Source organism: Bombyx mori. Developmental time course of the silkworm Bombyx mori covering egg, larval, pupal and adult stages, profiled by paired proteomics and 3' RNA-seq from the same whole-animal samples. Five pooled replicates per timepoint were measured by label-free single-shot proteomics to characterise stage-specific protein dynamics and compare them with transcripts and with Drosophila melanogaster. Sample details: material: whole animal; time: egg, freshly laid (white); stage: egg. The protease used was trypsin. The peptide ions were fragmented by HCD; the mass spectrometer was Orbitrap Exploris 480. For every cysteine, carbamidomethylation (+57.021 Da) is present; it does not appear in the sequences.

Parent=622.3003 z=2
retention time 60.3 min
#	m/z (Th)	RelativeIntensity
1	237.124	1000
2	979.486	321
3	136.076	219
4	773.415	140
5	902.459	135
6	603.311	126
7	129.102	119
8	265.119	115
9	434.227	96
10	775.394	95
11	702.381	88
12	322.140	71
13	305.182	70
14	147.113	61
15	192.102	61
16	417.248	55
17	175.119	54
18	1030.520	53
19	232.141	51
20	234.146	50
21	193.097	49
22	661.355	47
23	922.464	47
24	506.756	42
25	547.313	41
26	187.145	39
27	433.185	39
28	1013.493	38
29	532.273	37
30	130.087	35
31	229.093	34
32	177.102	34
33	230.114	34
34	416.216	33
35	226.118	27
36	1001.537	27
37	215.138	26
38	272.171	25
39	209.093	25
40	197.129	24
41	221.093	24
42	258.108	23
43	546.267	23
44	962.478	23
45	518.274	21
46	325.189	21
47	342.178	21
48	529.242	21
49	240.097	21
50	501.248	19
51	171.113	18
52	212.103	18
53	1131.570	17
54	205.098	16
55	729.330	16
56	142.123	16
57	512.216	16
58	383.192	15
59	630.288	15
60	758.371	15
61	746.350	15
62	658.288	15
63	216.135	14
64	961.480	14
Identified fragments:
y1 +K: 147.113
y2 +S: 234.146
y3 +A: 305.182
y4 +E: 434.227
y5 +I: 547.313
y6 +N: 661.355
y7 +N: 775.394
y8 +F: 922.464
y9 +G: 979.486
b2 +TY: 265.119
b3 +G: 322.140
y1-H2O: 129.102
y1-NH3: 130.087
y2-H2O: 216.135
y4-H2O: 416.216
y7-NH3: 758.371
y9-H2O: 961.480
a2: 237.124
int(GF-CO): 177.102
int(YG-CO): 193.097
int(GF): 205.098
int(YG): 221.093
int(NN): 229.093
int(NNI): 342.178
int(GFNN): 433.185
immonium Y: 136.076
Peptide call: TYGFNNIEASK (secure, 99%)
Modified residues: none | Molecular formula: C55H82N14O19 | Intensity explained: 65% | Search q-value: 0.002 | Neutral mass: 1242.586 Da